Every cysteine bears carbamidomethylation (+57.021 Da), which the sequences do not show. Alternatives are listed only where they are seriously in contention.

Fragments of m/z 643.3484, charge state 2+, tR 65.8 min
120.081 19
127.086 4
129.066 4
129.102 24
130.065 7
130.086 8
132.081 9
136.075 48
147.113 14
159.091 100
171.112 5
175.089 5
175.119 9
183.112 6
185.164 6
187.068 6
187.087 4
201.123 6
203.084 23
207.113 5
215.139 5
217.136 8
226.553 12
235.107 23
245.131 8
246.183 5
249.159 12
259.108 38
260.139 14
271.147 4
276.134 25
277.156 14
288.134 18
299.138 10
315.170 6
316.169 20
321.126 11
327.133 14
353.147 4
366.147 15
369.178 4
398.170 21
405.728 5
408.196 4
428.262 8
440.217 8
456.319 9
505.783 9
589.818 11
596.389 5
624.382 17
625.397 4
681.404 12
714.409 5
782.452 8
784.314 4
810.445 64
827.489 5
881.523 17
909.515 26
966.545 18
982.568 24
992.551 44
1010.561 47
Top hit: RLSAPVGEVTWA
Certainty: 99%
Mods: none
Matched intensity: 44%
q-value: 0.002
Protein match: ABC-type dipeptide transport system, periplasmic component (Ferpe_0409, H9UAK6)
Taxon: Fervidobacterium pennivorans
Observed mass: 1284.682 Da
Cleavage: one end was not made by the enzyme
Residues the ladder does not order: R1-A4, P5-V6, W11-A12
Annotated peaks:
276.13,y2
428.26,b4
624.38,b6
681.40,b7
810.45,b8
405.73,b8^2
909.52,b9
1010.56,b10
505.78,b10^2
992.55,b10-18
589.82,b11-18^2
596.39,a6
782.45,a8
881.52,a9
982.57,a10
159.09,imm(W)

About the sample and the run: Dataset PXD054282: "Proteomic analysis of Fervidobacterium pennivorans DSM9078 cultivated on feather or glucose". Material from Fervidobacterium pennivorans DSM 9078 was analysed. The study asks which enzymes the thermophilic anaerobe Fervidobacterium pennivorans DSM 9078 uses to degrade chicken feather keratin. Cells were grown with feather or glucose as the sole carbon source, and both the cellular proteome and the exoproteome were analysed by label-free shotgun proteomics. The sample: strain: DSM 9078; genome: CP003260. Peptides were generated by digestion with trypsin. Data were collected on Orbitrap Exploris 480.